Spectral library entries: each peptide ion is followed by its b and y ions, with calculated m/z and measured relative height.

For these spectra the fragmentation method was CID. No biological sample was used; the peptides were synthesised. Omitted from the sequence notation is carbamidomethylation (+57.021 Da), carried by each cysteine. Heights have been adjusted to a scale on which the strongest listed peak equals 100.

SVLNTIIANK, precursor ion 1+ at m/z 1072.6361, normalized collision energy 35
445.277 100 = y4, 886.536 68 = y8, 773.452 44 = y7, 628.366 43 = b6, 558.361 34 = y5, 659.409 31 = y6,
741.451 28 = b7, 812.488 22 = b8, 515.282 19 = b5, 926.531 12 = b9, 332.193 11 = y3, 414.235 6 = b4,
985.604 3 = y9, 300.192 1 = b3

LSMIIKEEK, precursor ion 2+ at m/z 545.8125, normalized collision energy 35
646.377 100 = y5, 445.754 98 = y7++, 489.270 92 = y8++, 815.470 83 = b7, 759.461 63 = y6, 890.502 52 = y7,
276.155 41 = y2, 533.293 38 = y4, 944.512 20 = b8, 332.164 20 = b3, 977.534 18 = y8, 405.198 14 = y3,
558.332 10 = b5, 201.123 9 = b2, 686.427 6 = b6, 380.234 4 = y6++, 323.692 1 = y5++, 267.150 1 = y4++,
408.238 1 = b7++

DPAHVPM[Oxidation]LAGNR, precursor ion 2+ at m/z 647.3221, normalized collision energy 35
589.809 100 = y11++, 774.393 60 = y7, 520.251 26 = b5, 505.764 19 = y9++, 873.461 13 = y8, 541.282 7 = y10++,
421.183 7 = b4, 877.424 6 = b8, 948.461 5 = b9, 439.215 4 = b8++, 1010.520 3 = y9, 617.304 3 = b6,
560.266 2 = b11++, 346.183 2 = y3, 1119.525 1 = b11, 503.245 1 = b10++, 417.220 1 = y4, 764.340 1 = b7,
677.340 1 = y6, 1081.557 1 = y10, 309.156 1 = b6++, 1005.482 1 = b10, 284.124 1 = b3, 289.162 1 = y2,
437.234 1 = y8++, 382.673 1 = b7++, 213.087 1 = b2, 339.174 1 = y6++

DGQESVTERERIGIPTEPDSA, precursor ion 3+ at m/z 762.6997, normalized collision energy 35
949.466 100 = b17++, 785.895 90 = b14++, 716.310 29 = y7, 717.305 17 = b7, 389.167 13 = y4, 1055.506 9 = b19++,
884.945 6 = b16++, 885.455 6 = y16++, 644.300 5 = b11++, 700.842 4 = b12++, 720.876 4 = y13++, 928.971 4 = y17++,
993.492 3 = y18++, 886.415 3 = y9, 729.353 3 = b13++, 835.921 2 = y15++, 518.209 2 = y5, 616.257 1 = b6,
999.499 1 = y10, 1099.022 1 = b20++, 619.257 1 = y6, 1057.522 1 = y19++, 829.394 1 = y8, 642.825 1 = y12++,
430.157 1 = b4, 834.421 1 = b15++, 517.189 1 = b5, 846.348 1 = b8, 1002.449 1 = b9, 1131.491 1 = b10,
301.114 1 = b3, 292.114 1 = y3, 578.304 1 = y11++, 566.249 1 = b10++, 1287.592 1 = b11, 1155.600 1 = y11,
1284.643 1 = y12

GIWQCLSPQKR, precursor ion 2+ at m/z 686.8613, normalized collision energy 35
601.809 100 = y9++, 888.472 56 = y7, 528.325 54 = y4, 615.357 53 = y5, 728.441 28 = y6, 1016.531 20 = y8,
658.351 13 = y10++, 845.397 10 = b7, 645.281 9 = b5, 508.769 8 = y8++, 444.740 6 = y7++, 1202.610 5 = y9,
758.365 5 = b6, 485.251 5 = b4, 357.192 4 = b3, 1198.604 3 = b10, 303.214 3 = y2, 431.272 2 = y3,
1070.509 2 = b9, 308.182 1 = y5++, 942.450 1 = b8

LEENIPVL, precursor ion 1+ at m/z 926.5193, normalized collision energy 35
599.304 100 = b5, 795.425 23 = b7, 486.219 11 = b4, 328.223 8 = y3, 441.307 5 = y4, 372.177 3 = b3,
696.356 2 = b6, 684.393 1 = y6, 555.350 1 = y5, 813.435 1 = y7

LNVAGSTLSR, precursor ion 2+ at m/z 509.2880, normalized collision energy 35
691.373 100 = y7, 620.336 88 = y6, 790.442 56 = y8, 228.134 48 = b2, 327.203 45 = b3, 398.240 30 = b4,
563.315 12 = y5, 476.283 9 = y4, 262.151 7 = y2, 395.725 6 = y8++, 375.235 5 = y3, 455.261 5 = b5,
756.425 4 = b8, 452.746 3 = y9++, 904.485 3 = y9, 175.119 3 = y1, 843.457 3 = b9, 542.293 3 = b6,
643.341 2 = b7, 282.161 2 = y5++, 346.190 1 = y7++

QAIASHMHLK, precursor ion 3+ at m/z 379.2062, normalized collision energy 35
412.216 100 = y7++, 468.758 33 = y8++, 313.187 13 = b3, 495.253 10 = b9++, 528.296 8 = y4, 504.276 7 = y9++,
333.181 6 = y5++, 376.697 5 = y6++, 199.132 3 = y3++, 260.197 3 = y2, 200.103 3 = b2, 147.113 2 = y1,
304.661 1 = b6++, 471.256 1 = b5, 397.256 1 = y3, 665.355 1 = y5

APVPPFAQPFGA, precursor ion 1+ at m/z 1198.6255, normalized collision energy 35
931.467 100 = y9, 808.435 32 = b8, 1052.556 6 = b10, 1109.578 6 = b11, 680.377 6 = b7, 1030.536 3 = y10,
834.414 3 = y8, 609.340 2 = b6, 737.362 2 = y7, 519.256 1 = y5, 391.198 1 = y4, 905.488 1 = b9,
1127.588 1 = y11, 590.293 1 = y6

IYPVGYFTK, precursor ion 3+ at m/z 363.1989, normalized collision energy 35
248.160 100 = y2, 147.113 26 = y1, 308.160 16 = y5++, 374.207 12 = b3, 198.118 8 = y3++, 277.155 7 = b2,
615.314 5 = y5, 357.695 3 = y6++, 530.297 3 = b5, 395.229 2 = y3, 473.276 1 = b4, 406.221 1 = y7++,
811.435 1 = y7, 558.292 1 = y4, 693.361 1 = b6

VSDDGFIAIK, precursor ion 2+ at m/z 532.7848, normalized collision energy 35
878.462 100 = y8, 965.494 43 = y9, 648.408 26 = y6, 763.435 21 = y7, 187.108 20 = b2, 331.234 19 = y3,
918.457 16 = b9, 417.162 15 = b4, 444.318 11 = y4, 734.336 8 = b7, 805.373 8 = b8, 260.197 7 = y2,
591.386 6 = y5, 483.251 5 = y9++, 302.135 4 = b3, 621.251 4 = b6, 474.183 3 = b5, 439.735 1 = y8++,
382.221 1 = y7++, 296.197 1 = y5++

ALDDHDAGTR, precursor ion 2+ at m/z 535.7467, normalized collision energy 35
443.686 100 = y8++, 519.252 94 = y5, 404.225 51 = y4, 386.173 41 = y7++, 886.365 39 = y8, 667.268 32 = b6,
771.338 23 = y7, 656.311 18 = y6, 500.228 17 = y9++, 328.659 16 = y6++, 175.119 15 = y1, 448.691 13 = b9++,
185.128 12 = b2, 415.182 12 = b4, 333.188 11 = y3, 738.305 11 = b7, 896.374 7 = b9, 398.167 6 = b8++,
300.155 3 = b3, 369.656 2 = b7++, 552.241 2 = b5, 276.167 2 = y2, 795.327 1 = b8